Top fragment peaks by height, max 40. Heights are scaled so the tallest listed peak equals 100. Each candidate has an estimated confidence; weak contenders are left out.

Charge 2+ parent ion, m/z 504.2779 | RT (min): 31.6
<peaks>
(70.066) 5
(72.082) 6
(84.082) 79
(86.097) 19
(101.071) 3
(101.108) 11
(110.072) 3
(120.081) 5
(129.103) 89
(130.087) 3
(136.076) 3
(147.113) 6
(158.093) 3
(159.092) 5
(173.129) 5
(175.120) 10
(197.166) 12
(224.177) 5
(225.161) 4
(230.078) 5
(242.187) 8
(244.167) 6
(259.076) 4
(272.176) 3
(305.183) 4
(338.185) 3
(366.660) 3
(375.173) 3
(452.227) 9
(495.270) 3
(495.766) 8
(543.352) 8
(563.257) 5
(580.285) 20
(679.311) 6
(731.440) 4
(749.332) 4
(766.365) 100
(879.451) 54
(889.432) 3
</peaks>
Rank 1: KLWQNYR (near certain)
Modified residues: none
Theoretical neutral mass: 1006.5348 Da
Precursor error: +6.3 ppm
Backbone bonds with an ion: 6 of 6
Explained peaks: 175.120 -> y1 +R, 338.185 -> y2 +Y, 452.227 -> y3 +N, 580.285 -> y4 +Q, 766.365 -> y5 +W, 879.451 -> y6 +L, 242.187 -> b2 +KL, 158.093 -> y1-NH3, 563.257 -> y4-NH3, 749.332 -> y5-NH3, 375.173 -> y5-NH3++, 224.177 -> b2-H2O, 225.161 -> b2-NH3, 101.108 -> a1, 495.270 -> parent-H2O++, 495.766 -> parent-NH3++, 84.082 -> immonium K-NH3, 86.097 -> immonium L/I, 101.071 -> immonium Q, 136.076 -> immonium Y, 159.092 -> immonium W

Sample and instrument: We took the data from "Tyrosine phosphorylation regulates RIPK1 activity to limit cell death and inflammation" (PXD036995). This one is from Homo sapiens. Sample conditions: strain: HEK293T; material: cells; genotype: overexpression of Flag-tagged human RIPK1; treatment: anti-Flag pull-down of Flag-RIPK1; extract: anti-Flag immunoprecipitate, in-gel tryptic digest. Protein cleavage by trypsin. The measurements used Orbitrap Fusion as the mass spectrometer and HCD for fragmentation.